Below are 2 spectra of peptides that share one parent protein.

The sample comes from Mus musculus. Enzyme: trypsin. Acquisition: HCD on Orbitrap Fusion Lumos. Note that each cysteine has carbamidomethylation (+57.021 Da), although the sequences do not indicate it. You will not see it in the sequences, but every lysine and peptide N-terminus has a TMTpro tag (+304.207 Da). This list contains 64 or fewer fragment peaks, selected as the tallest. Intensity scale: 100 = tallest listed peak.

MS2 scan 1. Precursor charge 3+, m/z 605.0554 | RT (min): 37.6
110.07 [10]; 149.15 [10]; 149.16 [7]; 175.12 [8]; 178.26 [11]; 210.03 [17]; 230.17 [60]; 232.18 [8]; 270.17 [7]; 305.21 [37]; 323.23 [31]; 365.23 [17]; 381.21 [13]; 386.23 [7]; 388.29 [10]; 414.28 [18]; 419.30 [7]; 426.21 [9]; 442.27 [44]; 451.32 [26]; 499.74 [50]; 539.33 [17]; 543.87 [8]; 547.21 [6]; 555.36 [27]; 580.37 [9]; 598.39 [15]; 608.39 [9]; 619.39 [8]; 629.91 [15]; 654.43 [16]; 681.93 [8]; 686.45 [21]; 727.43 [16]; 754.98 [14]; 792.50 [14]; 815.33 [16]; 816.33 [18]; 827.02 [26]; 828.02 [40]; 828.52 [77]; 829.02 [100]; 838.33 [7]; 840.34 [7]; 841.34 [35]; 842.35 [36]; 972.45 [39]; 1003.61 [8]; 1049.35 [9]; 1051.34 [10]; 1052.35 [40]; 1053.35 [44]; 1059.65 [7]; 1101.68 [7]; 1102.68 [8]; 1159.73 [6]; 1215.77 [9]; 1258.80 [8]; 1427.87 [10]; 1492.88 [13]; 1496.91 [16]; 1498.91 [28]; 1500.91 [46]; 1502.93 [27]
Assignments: 451.32 = y1+, 598.39 = y2+, 727.43 = y3+, 1159.73 = y4+, 580.37 = y4++, 1258.80 = y5+, 629.91 = y5++, 686.45 = y6++, 442.27 = b1+, 555.36 = b2+, 654.43 = b3+, 543.87 = b4++, 1215.77 = b5+, 608.39 = b5++, 681.93 = b6++, 414.28 = a1+, 110.07 = immonium H, 305.21 = cleaved tag
Best candidate: HIVKEFK
Certainty: confident, 99%

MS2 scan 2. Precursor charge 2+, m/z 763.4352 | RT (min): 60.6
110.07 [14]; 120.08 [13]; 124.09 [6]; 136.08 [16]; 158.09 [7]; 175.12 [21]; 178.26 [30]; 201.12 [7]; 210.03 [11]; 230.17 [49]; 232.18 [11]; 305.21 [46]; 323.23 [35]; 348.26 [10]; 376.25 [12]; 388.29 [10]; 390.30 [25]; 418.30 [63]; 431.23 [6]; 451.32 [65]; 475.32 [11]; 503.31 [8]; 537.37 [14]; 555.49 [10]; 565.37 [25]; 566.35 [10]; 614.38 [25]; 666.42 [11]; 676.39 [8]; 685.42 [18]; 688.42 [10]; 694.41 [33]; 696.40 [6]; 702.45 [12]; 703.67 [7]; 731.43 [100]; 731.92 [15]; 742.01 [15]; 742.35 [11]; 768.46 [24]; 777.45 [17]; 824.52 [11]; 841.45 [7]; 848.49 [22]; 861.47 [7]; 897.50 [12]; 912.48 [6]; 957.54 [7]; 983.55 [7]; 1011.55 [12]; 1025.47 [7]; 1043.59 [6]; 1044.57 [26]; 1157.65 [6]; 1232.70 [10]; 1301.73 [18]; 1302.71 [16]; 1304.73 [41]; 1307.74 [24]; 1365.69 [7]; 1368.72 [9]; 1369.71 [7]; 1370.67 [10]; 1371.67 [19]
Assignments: 451.32 = y1+, 614.38 = y2+, 685.42 = y3+, 418.30 = b1+, 565.37 = b2+, 694.41 = b3+, 841.45 = b4+, 912.48 = b5+, 768.46 = y4-CH4SO+, 897.50 = y5-CH4SO+, 1044.57 = y6-CH4SO+, 777.45 = b4-CH4SO+, 848.49 = b5-CH4SO+, 1011.55 = b6-CH4SO+, 390.30 = a1+, 537.37 = a2+, 666.42 = a3+, 731.43 = parent-CH4SO++, 120.08 = immonium F, 136.08 = immonium Y, 305.21 = cleaved tag
Best candidate: LFEM[Oxidation]AYK
Certainty: confident, 99%

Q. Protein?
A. Stress-70 protein, mitochondrial (Hspa9, P38647).

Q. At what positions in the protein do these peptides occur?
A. HIVKEFK (285-291), LFEMAYK (647-653).

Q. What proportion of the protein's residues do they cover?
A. 14 of 679 residues (2%).